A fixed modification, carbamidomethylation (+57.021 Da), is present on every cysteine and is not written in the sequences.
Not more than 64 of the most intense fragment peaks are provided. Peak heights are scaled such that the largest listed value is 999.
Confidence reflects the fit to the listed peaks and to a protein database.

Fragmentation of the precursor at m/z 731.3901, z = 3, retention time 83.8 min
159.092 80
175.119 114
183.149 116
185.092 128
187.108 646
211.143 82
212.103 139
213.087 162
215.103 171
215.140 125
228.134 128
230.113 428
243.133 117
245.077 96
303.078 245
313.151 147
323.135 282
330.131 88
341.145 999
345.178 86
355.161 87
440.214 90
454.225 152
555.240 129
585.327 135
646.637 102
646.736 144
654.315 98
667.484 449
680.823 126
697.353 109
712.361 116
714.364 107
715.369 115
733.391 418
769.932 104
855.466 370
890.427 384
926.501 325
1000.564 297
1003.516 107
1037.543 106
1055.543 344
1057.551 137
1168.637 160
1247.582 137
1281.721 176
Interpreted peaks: 855.466 is y(9) | 926.501 is y(10) +A | 1055.543 is y(11) +E | 1168.637 is y(12) +L | 1281.721 is y(13) +L | 769.932 is y(16)++ +ASV | 213.087 is b(2) +[+26.0157]-EG | 341.145 is b(3) +Q | 440.214 is b(4) +V | 555.240 is b(5) +D | 654.315 is b(6) +V | 1037.543 is y(11)-H2O | 323.135 is b(3)-H2O | 185.092 is a(2) | 313.151 is a(3)
Assignment: [+26.0157]-EGQVDVASVLLEAGAAHSLATK [toss-up, 40%]; or something else [toss-up, 60%]

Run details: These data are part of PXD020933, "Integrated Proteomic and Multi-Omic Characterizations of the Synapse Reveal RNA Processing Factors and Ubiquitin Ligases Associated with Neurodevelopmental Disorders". Species in the dataset: Homo sapiens and Mus musculus. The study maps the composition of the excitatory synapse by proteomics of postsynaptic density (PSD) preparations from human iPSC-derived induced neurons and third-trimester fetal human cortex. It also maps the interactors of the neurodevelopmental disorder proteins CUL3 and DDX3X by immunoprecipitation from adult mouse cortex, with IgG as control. The sample: strain: hiPSC-derived induced neurons; material: induced neurons; time: 3 weeks; extract: postsynaptic density fraction. Digest: trypsin. Recorded with HCD fragmentation (instrument: Q Exactive).